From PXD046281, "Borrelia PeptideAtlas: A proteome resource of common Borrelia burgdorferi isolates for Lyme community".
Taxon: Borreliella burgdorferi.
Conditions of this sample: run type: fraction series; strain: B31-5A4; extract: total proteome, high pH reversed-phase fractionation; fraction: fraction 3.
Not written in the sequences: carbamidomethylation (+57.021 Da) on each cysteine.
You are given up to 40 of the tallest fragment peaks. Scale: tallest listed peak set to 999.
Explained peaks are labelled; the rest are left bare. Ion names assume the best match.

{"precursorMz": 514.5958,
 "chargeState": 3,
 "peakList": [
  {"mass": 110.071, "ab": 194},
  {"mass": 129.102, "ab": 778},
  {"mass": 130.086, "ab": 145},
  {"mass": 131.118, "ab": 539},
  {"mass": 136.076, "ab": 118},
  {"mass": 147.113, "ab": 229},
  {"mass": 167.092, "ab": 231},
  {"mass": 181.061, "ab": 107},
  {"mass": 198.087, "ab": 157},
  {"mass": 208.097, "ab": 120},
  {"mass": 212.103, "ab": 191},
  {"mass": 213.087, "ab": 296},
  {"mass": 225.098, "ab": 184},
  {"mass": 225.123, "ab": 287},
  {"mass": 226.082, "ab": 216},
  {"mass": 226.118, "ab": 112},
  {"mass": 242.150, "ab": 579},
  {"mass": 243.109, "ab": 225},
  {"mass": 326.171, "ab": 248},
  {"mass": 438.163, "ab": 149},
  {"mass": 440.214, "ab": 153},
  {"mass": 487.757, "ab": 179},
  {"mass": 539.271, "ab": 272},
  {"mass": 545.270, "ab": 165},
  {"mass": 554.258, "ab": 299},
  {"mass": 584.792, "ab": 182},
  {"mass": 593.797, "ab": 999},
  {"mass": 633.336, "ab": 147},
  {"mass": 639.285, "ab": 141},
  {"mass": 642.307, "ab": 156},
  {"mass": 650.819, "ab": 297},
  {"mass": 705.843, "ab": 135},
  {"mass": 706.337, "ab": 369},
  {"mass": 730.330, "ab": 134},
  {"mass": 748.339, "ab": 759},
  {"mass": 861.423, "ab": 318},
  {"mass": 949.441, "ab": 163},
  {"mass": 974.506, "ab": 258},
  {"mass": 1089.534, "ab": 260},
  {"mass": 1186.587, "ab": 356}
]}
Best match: unidentified